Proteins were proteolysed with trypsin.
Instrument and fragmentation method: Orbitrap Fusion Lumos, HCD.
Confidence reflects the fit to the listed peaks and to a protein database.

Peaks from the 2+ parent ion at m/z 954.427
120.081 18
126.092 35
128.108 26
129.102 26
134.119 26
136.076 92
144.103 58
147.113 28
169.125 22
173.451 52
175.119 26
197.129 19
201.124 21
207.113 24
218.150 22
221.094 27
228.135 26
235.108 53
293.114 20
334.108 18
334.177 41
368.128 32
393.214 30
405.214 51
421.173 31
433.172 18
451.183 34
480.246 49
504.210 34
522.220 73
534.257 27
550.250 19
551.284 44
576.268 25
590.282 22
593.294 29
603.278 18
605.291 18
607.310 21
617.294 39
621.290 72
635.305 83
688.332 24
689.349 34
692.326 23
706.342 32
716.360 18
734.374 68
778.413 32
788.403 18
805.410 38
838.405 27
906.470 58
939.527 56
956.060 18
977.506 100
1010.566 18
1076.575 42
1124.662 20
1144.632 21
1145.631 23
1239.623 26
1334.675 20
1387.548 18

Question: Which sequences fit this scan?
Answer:
  YGM(ox)EGDYVAGANIAGFEK (prob. 0.99)

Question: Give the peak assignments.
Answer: 120.081 immonium F, 129.102 y1-H2O, 136.076 immonium Y, 147.113 y1, 221.094 b2, 228.135 int. VAG, 334.108 int. GM(ox)E, 334.177 int. YVA, 368.128 b3, 405.214 y3-H2O, 433.172 b4-CH4SO, 480.246 y4, 534.257 y5-NH3, 551.284 y5, 706.342 y14++, 778.413 y7, 906.470 y9, 977.506 y10, 1076.575 y11

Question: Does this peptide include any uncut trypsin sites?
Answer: There are none.